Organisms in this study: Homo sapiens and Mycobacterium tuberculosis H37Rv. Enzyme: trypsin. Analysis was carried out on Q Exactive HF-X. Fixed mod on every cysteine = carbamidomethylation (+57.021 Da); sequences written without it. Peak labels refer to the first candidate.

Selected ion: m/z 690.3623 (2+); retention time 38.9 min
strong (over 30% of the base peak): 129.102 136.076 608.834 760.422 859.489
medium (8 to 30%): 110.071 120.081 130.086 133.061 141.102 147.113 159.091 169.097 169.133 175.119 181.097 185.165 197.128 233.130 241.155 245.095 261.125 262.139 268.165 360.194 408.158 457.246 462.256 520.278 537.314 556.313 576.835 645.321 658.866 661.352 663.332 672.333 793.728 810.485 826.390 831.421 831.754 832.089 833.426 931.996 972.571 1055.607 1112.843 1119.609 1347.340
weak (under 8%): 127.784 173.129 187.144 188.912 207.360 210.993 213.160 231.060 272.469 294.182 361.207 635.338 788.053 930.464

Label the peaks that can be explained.
y1-H2O 129.10, y1-NH3 130.09, imm Y 136.08, y1 147.11, a2 233.13, b2 261.13, y2 262.14, int(M[+15.9949]IV) 360.19, y3 361.21, b3 408.16, b4-CH4SO 457.25, y4 462.26, b5-CH4SO 556.31, y11-CH4SO^2 576.84, y11^2 608.83, y6 661.35, y7 760.42, y8 859.49, y9 972.57, y10-CH4SO 1055.61, y10 1119.61

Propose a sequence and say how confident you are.
* YPM[+15.9949]IVVAQTVDK	high

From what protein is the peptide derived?
DNA-directed RNA polymerase subunit beta' (rpoC, P9WGY7, Mycobacterium tuberculosis), residues 704 to 715.

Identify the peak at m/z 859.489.
That's y8 at m/z 859.489, in other words the last 8 residues (VVAQTVDK), charge 1+.